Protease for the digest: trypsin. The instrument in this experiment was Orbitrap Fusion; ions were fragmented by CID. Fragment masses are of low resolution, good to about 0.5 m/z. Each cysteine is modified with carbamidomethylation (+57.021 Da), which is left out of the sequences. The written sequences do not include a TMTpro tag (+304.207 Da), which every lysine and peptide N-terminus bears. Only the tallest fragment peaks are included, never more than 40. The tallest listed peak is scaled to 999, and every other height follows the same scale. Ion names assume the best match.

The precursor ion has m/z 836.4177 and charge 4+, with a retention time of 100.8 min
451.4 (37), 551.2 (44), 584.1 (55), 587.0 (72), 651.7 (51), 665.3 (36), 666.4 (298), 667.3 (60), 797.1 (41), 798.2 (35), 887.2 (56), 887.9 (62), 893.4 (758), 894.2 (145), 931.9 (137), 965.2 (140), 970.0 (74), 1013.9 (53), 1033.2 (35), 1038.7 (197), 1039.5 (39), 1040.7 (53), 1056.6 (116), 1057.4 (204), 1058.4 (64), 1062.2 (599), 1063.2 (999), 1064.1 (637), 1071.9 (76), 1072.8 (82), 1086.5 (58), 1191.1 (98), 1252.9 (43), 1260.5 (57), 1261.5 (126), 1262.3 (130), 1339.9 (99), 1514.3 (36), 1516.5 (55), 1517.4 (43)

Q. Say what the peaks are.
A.
- y1 +K, 451.4
- y4++ +CKE, 587.0
- y5++ +E, 651.7
- y10+++, 665.3
- y11++ +S, 1040.7
- y16+++, 893.4
- y18+++ +DD, 970.0
- b2 +MD, 551.2
- b3 +D, 666.4
- b18+++, 965.2
- y17+++ or y9-NH3++, 931.9
- b3 M+1, 667.3

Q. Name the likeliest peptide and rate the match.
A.
* MDDPTVNWSNERYEECKEK, 99%

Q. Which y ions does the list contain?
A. y1, y4, y5, y10, y11, y16 and y18.

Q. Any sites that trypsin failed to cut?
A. 2; cleavage was missed after R12 and K17.

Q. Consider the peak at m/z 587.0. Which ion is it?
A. Peak at m/z 587.0, assigned y4++: the last 4 residues (CKEK), charge 2+.